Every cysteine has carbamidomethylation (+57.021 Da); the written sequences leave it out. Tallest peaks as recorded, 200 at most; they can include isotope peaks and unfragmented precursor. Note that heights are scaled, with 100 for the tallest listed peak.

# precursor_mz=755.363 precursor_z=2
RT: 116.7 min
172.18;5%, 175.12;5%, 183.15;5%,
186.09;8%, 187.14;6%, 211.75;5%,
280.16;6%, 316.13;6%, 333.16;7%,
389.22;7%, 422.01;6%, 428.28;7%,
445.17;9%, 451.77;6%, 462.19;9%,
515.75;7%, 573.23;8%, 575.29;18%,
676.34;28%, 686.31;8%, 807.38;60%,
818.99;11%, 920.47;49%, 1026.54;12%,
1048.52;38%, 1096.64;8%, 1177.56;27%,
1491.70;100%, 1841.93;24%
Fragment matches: y1 +R (175.12), y4 +WVD (575.29), y5 +T (676.34), y6 +M (807.38), y7 +L (920.47), y8 +Q (1048.52), y9 +E (1177.56), b2 +QG (186.09), b3 +F (333.16), b4 +E (462.19), b3-NH3 (316.13), b4-NH3 (445.17), b5-NH3 (573.23), b6-NH3 (686.31)
Proposed peptide: QGFEQLMTWVDR
Probability correct: 99%
Share of listed intensity explained: 57%; Precursor neutral mass: 1508.711 Da; Residues whose order the peaks leave open: Q1-G2, W9-D11

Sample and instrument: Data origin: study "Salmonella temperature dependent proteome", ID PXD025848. Biological source: Salmonella enterica subsp. enterica serovar Typhimurium str. 14028S. Recorded for this sample: strain: 14028s (NCTC 12023); genotype: wild type; material: whole cell lysate; treatment: growth temperature 20 °C; medium: LB medium. The enzyme used for digestion was trypsin. Instrument used: Q Exactive.